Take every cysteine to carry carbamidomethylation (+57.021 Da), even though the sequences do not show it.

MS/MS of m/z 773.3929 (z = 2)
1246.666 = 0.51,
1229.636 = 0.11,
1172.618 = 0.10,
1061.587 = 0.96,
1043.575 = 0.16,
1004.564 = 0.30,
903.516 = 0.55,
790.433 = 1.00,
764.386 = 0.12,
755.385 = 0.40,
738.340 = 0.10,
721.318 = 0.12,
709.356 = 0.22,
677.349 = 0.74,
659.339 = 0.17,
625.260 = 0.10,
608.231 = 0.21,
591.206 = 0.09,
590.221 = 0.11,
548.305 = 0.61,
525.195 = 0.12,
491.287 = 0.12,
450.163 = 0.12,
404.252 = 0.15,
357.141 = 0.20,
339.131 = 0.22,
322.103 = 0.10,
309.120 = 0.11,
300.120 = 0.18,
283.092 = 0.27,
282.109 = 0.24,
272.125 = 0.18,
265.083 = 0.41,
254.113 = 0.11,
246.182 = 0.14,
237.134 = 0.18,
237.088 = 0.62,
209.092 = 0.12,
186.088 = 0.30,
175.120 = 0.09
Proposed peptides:
  (+42.01)-QEGQGTIIEGSGTVK, probability 35%
Neutral mass: 1544.771 Da
Fragment ions:
186.088,GQ internal
246.182,y2
272.125,a2
282.109,b2-H2O
283.092,b2-NH3
300.120,b2
339.131,b3-H2O
357.141,b3
404.252,y4
491.287,y5
525.195,b5-NH3
548.305,y6
625.260,b6-H2O
659.339,y7-H2O
677.349,y7
738.340,b7-H2O
764.386,parent-H2O++
790.433,y8
903.516,y9
1004.564,y10
1043.575,y11-H2O
1061.587,y11
1172.618,y12-NH3
1229.636,y13-NH3
1246.666,y13

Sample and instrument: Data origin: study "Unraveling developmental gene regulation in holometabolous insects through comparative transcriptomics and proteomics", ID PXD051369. Material from Bombyx mori was analysed. Proteins were cut into peptides with trypsin. Instrument and fragmentation method: Orbitrap Exploris 480, HCD.